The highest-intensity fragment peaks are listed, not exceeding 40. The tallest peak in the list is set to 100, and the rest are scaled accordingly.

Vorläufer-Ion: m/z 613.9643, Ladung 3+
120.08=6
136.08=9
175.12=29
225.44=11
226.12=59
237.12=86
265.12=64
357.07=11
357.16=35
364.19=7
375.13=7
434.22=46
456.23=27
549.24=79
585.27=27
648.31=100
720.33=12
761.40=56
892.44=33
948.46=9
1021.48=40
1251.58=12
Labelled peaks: y5 648.31 | a2 237.12 | y4 549.24 | b2 265.12 | internal PQ 226.12 | y6 761.40 | y3 434.22 | y8 1021.48 | internal PQM 357.16 | y7 892.44 | y1 175.12 | internal VPQM 456.23 | internal PQMVE 585.27 | y10 1251.58 | b6 720.33 | imm(Y) 136.08 | b3 364.19 | internal VDC[+57.0215] 375.13
Top hit: TYVPQMVEMLVDC[+57.0215]VR
Match confidence: 99%
PTMs: carbamidomethylation on C13
Mass error: -1.0 ppm
Intensity explained: 95%
Bond coverage: 11 of 14
From protein: Uncharacterized protein (LOC101262892, A0A3Q7J3G4)
Protein's organism: Solanum lycopersicum
Order taken from the database: T1-Y2, P4-Q5, C13-V14

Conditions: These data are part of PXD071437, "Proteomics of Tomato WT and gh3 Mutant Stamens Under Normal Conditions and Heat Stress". Source organism: Solanum lycopersicum. Conditions of this sample: strain: Micro-Tom; material: stamens from 10 mm floral buds. Digestion of the proteins employed trypsin. Mass spectrometer used: Q Exactive.